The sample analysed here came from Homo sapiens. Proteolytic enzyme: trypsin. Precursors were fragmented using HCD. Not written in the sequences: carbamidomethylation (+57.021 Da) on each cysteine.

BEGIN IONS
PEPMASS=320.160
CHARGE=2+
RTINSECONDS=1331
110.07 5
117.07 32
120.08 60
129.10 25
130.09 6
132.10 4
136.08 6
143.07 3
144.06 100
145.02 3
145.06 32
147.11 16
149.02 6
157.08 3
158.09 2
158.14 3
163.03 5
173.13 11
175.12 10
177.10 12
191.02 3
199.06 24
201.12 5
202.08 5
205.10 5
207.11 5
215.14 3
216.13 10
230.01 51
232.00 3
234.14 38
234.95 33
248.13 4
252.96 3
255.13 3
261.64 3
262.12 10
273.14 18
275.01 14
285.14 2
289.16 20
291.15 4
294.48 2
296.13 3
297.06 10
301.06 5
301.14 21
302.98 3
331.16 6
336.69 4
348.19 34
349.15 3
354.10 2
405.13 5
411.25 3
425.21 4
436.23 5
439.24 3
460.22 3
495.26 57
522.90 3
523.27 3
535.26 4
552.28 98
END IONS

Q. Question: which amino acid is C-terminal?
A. K, that is, lysine.

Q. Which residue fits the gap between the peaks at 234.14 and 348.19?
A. Observed difference: 114.05. Matching residue: asparagine (N). Residue mass: 114.04.

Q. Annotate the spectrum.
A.
ion	m/z
a2	117.07
imm F	120.08
y1-18	129.10
y1-17	130.09
b2	145.06
y1	147.11
int. GF-28	177.10
int. NS	202.08
int. GF	205.10
y2-18	216.13
y2	234.14
y4^2	248.13
int. FN	262.12
y3-17	331.16
y3	348.19
int. FNS	349.15
y4	495.26
y5-17	535.26
y5	552.28

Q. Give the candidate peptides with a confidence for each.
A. SGFNSK
Confidence: 99%
Other candidates: none in contention

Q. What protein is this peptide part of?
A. Heterogeneous nuclear ribonucleoprotein C-like 1 (HNRNPCL1, O60812), residues 158 to 163; number of other genes with the same peptide: 5.

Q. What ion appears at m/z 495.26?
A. m/z 495.26 is labelled y4, which refers to the last 4 residues (FNSK), charge 1+.

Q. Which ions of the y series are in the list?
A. y1, y2, y3, y4 and y5.

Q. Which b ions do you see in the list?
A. b2.